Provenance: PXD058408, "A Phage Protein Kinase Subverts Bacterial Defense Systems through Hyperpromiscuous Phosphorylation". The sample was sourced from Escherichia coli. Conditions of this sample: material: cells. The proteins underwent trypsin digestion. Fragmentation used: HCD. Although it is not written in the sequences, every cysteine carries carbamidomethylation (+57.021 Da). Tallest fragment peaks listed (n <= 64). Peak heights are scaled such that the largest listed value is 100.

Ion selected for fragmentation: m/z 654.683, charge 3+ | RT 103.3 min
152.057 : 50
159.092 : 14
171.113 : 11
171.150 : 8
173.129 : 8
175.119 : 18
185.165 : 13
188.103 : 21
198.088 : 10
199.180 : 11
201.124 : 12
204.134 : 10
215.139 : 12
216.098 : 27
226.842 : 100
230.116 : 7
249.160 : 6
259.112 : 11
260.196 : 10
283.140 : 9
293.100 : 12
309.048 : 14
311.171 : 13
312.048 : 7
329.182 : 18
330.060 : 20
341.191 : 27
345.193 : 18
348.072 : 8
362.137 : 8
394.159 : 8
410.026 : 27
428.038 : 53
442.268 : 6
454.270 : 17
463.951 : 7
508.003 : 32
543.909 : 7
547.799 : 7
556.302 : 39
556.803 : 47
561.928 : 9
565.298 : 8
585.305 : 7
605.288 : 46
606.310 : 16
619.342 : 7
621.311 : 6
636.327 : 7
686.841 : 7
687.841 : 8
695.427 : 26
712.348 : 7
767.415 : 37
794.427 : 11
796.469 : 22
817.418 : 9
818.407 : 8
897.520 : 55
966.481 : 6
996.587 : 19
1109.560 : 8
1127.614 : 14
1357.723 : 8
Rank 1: NTLLYTEMVTTGAIIHGK - 99%
PTMs: none
Elemental formula: C87H144N22O27S
Share of listed intensity explained: 30%
Cleavages seen: 12 of 17
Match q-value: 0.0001
Taxon: Escherichia coli
Precursor neutral mass: 1961.027 Da
Order not shown by the fragments: N1-T2, T6-E7, G12-I14, G17-K18
Assignments: 188.103: a2+, 198.088: b2-H2O+, 204.134: y2+, 216.098: b2+, 230.116: int. TGA, 311.171: b3-H2O+, 329.182: b3+, 341.191: y3+, 362.137: int. TEM, 394.159: int. YTE, 442.268: b4+, 454.270: y4+, 695.427: y7+, 796.469: y8+, 817.418: b7-H2O+, 818.407: b7-NH3+, 897.520: y9+, 996.587: y10+, 1127.614: y11+, 1357.723: y13+